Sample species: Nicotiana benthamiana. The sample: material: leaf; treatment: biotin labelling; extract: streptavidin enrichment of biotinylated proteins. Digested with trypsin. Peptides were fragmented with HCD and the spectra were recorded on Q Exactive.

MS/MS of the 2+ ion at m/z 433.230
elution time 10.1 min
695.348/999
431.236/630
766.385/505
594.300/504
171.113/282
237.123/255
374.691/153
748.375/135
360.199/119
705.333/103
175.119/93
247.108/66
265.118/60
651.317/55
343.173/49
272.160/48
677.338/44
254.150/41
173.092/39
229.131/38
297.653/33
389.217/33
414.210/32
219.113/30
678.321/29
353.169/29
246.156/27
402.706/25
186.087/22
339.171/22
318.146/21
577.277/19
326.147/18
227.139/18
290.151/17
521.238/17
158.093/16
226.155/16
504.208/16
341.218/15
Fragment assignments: y6 695.348; y4 431.236; y7 766.385; y5 594.300; b2 171.113; internal-TY-CO 237.123; y7-H2O^2 374.691; y7-H2O 748.375; y3 360.199; y1 175.119; internal-TY-H2O 247.108; internal-TY 265.118; y3-NH3 343.173; b3 272.160; y6-H2O 677.338; b3-H2O 254.150; internal-AT 173.092; y2-NH3 229.131; y5^2 297.653; y4-NH3 414.210; y6-NH3 678.321; y2 246.156; internal-AN 186.087; y6-H2O^2 339.171; y5-NH3 577.277; y1-NH3 158.093
Likeliest peptide: VATYANAR [almost certain, 99%]
Modified residues: none; Formula: C37H60N12O12; Calculated mass: 864.4454 Da; Measured neutral mass: 864.445 Da; Residues the ladder does not order: none